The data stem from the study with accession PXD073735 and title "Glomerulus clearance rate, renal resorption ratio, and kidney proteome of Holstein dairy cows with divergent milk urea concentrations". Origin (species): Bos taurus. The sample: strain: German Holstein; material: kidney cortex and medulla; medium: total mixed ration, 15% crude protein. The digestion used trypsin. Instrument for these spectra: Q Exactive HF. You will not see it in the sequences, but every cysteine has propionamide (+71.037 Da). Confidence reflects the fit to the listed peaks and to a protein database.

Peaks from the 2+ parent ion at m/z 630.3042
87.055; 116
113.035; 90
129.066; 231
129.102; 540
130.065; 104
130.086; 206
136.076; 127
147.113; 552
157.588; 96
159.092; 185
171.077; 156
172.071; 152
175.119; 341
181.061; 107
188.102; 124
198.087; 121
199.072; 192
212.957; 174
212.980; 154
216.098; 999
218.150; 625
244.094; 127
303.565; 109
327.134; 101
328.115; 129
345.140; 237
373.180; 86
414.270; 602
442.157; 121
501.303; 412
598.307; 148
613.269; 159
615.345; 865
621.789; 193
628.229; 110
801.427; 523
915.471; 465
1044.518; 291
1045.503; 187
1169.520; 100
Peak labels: 147.11 is y1 | 218.15 is y2 | 414.27 is y4 | 501.30 is y5 | 615.35 is y6 | 801.43 is y7 | 915.47 is y8 | 1044.52 is y9 | 216.10 is b2 | 345.14 is b3 | 129.10 is y1-18 | 130.09 is y1-17 | 198.09 is b2-18 | 199.07 is b2-17 | 328.12 is b3-17 | 442.16 is b4-17 | 628.23 is b5-17 | 188.10 is a2 | 621.79 is precursor-17^2 | 244.09 is internal NE | 87.06 is immonium N | 159.09 is immonium W
Proposed peptides:
  TNENWNSPVAK, 0.99
Mods: none | Calculated monoisotopic mass: 1258.5942 Da | Error: -0.3 ppm | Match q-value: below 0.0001 | From protein: Aspartate--tRNA ligase, mitochondrial (DARS2, A6QPU5) | Position in protein: 403-413 | Precursor neutral mass: 1258.594 Da | Order not fixed by the main ion series: T1-N2, P8-V9